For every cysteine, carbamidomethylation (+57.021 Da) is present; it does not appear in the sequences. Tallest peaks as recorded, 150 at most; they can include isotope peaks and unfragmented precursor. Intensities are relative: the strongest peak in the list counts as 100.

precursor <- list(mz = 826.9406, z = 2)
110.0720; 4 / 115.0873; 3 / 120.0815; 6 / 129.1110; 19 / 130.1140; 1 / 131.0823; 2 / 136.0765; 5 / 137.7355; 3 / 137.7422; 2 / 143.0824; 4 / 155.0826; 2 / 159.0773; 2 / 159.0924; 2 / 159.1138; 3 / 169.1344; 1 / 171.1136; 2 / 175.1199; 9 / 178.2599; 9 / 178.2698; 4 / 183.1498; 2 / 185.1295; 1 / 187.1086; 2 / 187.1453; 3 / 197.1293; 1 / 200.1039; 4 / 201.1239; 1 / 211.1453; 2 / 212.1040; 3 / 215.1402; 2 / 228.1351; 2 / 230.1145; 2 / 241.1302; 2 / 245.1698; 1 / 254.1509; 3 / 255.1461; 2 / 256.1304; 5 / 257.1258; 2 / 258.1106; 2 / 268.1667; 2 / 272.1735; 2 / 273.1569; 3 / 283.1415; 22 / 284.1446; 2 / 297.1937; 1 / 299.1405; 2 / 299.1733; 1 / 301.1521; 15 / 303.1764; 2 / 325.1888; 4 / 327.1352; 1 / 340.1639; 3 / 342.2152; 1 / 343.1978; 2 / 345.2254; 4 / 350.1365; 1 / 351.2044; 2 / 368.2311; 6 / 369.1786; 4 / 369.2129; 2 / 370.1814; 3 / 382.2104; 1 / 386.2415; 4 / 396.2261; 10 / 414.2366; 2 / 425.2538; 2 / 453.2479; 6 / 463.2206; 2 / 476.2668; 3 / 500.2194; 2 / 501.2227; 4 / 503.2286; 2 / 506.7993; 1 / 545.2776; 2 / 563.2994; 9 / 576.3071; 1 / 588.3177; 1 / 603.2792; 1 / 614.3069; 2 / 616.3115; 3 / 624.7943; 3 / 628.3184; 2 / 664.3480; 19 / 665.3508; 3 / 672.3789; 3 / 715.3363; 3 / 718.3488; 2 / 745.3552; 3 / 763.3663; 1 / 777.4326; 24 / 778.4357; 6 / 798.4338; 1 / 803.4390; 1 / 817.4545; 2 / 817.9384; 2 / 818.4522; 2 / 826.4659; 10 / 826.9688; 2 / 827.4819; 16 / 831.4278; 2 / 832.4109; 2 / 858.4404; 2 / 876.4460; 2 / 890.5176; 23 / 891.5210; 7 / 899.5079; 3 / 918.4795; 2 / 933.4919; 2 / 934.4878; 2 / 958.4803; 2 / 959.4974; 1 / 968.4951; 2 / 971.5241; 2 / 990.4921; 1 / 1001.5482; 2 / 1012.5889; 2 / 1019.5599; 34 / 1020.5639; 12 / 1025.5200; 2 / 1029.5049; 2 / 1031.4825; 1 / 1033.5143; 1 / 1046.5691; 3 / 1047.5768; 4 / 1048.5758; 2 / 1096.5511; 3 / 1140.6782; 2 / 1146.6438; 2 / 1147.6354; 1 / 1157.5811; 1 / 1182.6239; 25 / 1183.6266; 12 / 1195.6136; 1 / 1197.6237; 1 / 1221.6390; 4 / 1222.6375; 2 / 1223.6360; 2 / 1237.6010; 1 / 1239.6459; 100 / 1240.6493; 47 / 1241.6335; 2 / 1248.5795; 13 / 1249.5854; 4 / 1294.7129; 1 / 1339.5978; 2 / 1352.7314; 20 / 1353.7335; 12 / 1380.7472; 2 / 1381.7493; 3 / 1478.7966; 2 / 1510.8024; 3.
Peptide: AAGTIGYEILTSMGLR
P(correct): 0.99
Theoretical neutral mass: 1651.8603 Da; Precursor error: +3.8 ppm; Explained intensity: 65%; Bonds covered: 13 of 15; Organism: Rhizobium etli; Observed mass: 1651.867 Da
Identified fragments:
115.0873 → a2+
131.0823 → GT-CO internal
136.0765 → imm(Y)
143.0824 → b2+
159.0773 → GT internal
171.1136 → IG internal
175.1199 → y1+
187.1453 → TI-CO internal
197.1293 → TI-H2O internal
200.1039 → b3+
212.1040 → AGT-H2O internal
215.1402 → TI internal
230.1145 → AGT internal
273.1569 → a4+
283.1415 → b4-H2O+
284.1446 → b4-H2O+ M+1
301.1521 → b4+
343.1978 → AGTI internal
345.2254 → y3+
350.1365 → GYE internal
386.2415 → a5+
396.2261 → b5-H2O+
414.2366 → b5+
453.2479 → b6-H2O+
463.2206 → IGYE internal
476.2668 → y4+
563.2994 → y5+
616.3115 → b7-H2O+
664.3480 → y6+
665.3508 → y6+ M+1
745.3552 → b8-H2O+
763.3663 → b8+
777.4326 → y7+
778.4357 → y7+ M+1
817.9384 → parent-H2O++
858.4404 → b9-H2O+
876.4460 → b9+
890.5176 → y8+
891.5210 → y8+ M+1
971.5241 → b10-H2O+
1001.5482 → y9-H2O+
1019.5599 → y9+
1020.5639 → y9+ M+1
1182.6239 → y10+
1183.6266 → y10+ M+1
1221.6390 → y11-H2O+
1222.6375 → y11-H2O+ M+1
1223.6360 → y11-H2O+ M+2
1239.6459 → y11+
1240.6493 → y11+ M+1
1352.7314 → y12+
1353.7335 → y12+ M+1
1510.8024 → y14+

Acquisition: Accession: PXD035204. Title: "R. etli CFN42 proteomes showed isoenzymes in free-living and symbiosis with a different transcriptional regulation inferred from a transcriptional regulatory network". The biological source of the sample is Rhizobium etli CFN 42. Conditions of this sample: strain: CFN42; material: bacteroids from root nodules; setting: symbiosis with Phaseolus vulgaris; time: 18 days post-inoculation. Protein digestion was performed with trypsin. Recorded with HCD fragmentation (instrument: LTQ).